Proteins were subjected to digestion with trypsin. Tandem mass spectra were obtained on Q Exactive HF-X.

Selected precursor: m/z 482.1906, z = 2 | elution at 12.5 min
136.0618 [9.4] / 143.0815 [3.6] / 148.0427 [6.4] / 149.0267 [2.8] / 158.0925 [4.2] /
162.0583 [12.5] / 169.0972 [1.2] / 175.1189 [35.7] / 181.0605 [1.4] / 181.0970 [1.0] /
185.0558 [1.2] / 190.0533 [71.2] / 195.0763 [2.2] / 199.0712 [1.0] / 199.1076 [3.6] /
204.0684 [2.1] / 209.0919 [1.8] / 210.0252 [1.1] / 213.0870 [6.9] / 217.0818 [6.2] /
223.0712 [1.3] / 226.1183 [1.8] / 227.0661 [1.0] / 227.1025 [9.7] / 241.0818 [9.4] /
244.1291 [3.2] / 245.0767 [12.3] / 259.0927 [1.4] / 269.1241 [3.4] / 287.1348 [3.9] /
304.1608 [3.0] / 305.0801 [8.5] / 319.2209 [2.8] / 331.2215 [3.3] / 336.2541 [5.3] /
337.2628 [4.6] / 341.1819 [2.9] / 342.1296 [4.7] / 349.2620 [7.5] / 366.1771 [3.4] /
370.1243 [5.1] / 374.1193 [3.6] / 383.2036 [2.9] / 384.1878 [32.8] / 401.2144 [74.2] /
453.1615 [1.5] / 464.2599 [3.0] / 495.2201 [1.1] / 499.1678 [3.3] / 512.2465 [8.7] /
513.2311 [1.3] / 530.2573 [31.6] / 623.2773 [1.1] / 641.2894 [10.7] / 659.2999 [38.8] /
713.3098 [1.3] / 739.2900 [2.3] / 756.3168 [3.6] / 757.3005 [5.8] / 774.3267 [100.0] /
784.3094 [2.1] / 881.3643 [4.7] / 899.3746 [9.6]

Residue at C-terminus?
R, that is, arginine.

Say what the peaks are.
175.1189 y(1); 304.1608 y(2); 401.2144 y(3); 530.2573 y(4); 659.2999 y(5); 774.3267 y(6); 190.0533 b(1); 305.0801 b(2); 158.0925 y(1)-NH3; 287.1348 y(2)-NH3; 383.2036 y(3)-H2O; 384.1878 y(3)-NH3; 512.2465 y(4)-H2O; 513.2311 y(4)-NH3; 641.2894 y(5)-H2O; 756.3168 y(6)-H2O; 757.3005 y(6)-NH3; 241.0818 b(2)-CH4SO; 370.1243 b(3)-CH4SO; 499.1678 b(4)-CH4SO; 162.0583 a(1); 199.1076 EP-CO internal; 209.0919 EP-H2O internal; 217.0818 DE-CO internal; 227.0661 DE-H2O internal; 227.1025 EP internal; 245.0767 DE internal; 259.0927 EE internal; 374.1193 DEE internal

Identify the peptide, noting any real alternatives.
(+42.01)-M(+15.99)DEEPER, probability 99%